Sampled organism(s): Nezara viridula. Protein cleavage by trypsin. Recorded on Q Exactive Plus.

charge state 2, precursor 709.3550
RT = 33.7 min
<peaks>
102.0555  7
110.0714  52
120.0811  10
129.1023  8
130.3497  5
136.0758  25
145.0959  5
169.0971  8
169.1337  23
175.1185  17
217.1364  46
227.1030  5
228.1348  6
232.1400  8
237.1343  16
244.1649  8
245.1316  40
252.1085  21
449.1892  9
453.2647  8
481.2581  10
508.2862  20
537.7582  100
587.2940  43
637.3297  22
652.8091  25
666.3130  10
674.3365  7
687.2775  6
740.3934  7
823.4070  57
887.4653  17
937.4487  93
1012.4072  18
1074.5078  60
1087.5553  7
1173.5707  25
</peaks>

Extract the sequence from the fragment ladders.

The precursor at m/z 709.3550 with charge 2+ has a neutral mass of 1416.695 Da.

y ions read from the C-terminal end; the starting point is water plus a proton (19.018):
y1 175.1185: +156.1007 = R
y2 232.1400: +57.0215 = G
y4 508.2862: +276.1462 = maybe L/I + Y; order not shown
y5 637.3297: +129.0435 = E
y6 823.4070: +186.0773 = W
y7 937.4487: +114.0417 = N
y8 1074.5078: +137.0591 = H
y9 1173.5707: +99.0629 = V
Gap between the last y ion and the whole peptide (MH+): 244.13 = maybe F + P, or L/I + M; order not shown

b ladder, starting at 1.007 for a proton, read from the N-terminus:
b2 245.1316: +244.1243 = maybe F + P, or L/I + M; order not shown
b4 481.2581: +236.1265 = maybe H + V; order not shown

That gives <244.1243>VHNWE<276.1462>GR; these steps do not settle the rest.

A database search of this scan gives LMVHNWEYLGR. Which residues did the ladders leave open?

244.1243: LM, 244.125 by calculation
276.1462: YL, 276.147 by calculation
Its calculated mass is 1416.697 Da, and the precursor gives 1416.695.

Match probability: 99%
Ions assigned:
y1: 175.1185
y2: 232.1400
y4: 508.2862
y5: 637.3297
y6: 823.4070
y7: 937.4487
y8: 1074.5078
y8²⁺: 537.7582
y9: 1173.5707
y9²⁺: 587.2940
y10²⁺: 652.8091
b2: 245.1316
b4: 481.2581
a2: 217.1364
a4: 453.2647
int VH: 237.1343
int HN: 252.1085
imm E: 102.0555
imm H: 110.0714
imm Y: 136.0758